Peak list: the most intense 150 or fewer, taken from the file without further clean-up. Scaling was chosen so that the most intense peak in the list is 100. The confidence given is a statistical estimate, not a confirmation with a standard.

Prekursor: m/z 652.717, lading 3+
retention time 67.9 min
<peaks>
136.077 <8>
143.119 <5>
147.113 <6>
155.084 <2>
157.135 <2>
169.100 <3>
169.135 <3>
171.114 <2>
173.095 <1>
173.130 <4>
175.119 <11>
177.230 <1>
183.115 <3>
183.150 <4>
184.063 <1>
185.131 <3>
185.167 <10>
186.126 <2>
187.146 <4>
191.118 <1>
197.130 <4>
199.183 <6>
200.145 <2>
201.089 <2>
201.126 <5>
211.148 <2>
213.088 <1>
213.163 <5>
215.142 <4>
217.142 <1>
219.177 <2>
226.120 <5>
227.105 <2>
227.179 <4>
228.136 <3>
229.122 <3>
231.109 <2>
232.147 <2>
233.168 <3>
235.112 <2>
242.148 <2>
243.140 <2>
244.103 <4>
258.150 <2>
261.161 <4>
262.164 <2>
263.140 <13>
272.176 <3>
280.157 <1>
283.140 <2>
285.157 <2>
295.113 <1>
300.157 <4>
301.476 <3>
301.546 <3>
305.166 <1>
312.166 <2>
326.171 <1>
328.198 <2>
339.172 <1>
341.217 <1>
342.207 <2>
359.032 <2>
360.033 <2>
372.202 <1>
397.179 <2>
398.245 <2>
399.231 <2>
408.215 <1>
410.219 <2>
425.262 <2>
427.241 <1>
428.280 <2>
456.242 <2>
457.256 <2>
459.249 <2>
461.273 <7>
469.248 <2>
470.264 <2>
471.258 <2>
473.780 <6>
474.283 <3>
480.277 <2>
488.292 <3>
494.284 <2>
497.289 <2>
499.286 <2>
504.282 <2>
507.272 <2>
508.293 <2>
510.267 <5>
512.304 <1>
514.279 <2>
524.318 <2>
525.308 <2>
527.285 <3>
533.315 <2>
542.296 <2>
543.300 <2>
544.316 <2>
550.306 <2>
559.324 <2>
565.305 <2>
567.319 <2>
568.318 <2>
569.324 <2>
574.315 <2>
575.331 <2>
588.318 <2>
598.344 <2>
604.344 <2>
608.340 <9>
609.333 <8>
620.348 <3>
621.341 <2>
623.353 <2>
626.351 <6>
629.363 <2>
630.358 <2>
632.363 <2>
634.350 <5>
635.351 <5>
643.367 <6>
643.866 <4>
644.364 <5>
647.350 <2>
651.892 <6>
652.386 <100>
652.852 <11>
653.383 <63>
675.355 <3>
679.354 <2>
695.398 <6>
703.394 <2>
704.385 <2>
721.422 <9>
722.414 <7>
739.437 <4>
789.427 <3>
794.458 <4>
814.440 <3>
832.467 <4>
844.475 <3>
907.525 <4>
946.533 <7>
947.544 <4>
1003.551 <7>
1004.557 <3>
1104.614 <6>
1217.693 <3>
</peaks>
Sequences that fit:
* IVENLGILTGPQLFSLNK - 0.99
Molecular formula: C90H150N22O26; Calculated monoisotopic mass: 1955.1092 Da; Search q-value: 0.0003; Taxon: Homo sapiens; Precursor neutral mass: 1955.129 Da; Residues whose order the peaks leave open: I1-V2, P11-Q12, S15-L16
Matched peaks:
147.113: y1
185.167: a2
213.163: b2
261.161: y2
262.164: y2+i
283.140: internal GPQ
285.157: internal NLG
342.207: b3
456.242: b4
461.273: y4
473.780: y8²⁺
474.283: y8²⁺+i
569.324: b5
608.340: y5
609.333: b6-NH3
626.351: b6
704.385: y6-NH3
721.422: y6
722.414: b7-NH3
739.437: b7
832.467: y7-NH3
946.533: y8
947.544: y8+i
1003.551: y9
1004.557: y9+i
1104.614: y10
1217.693: y11

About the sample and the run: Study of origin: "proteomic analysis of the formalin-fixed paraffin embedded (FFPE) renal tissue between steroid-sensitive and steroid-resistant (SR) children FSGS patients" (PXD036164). The sample was sourced from Homo sapiens. Sample conditions: material: kidney biopsy, formalin-fixed paraffin-embedded; clinical group: focal segmental glomerulosclerosis (children). The enzyme used for digestion was trypsin. Mass spectrometer Q Exactive HF, fragmentation HCD.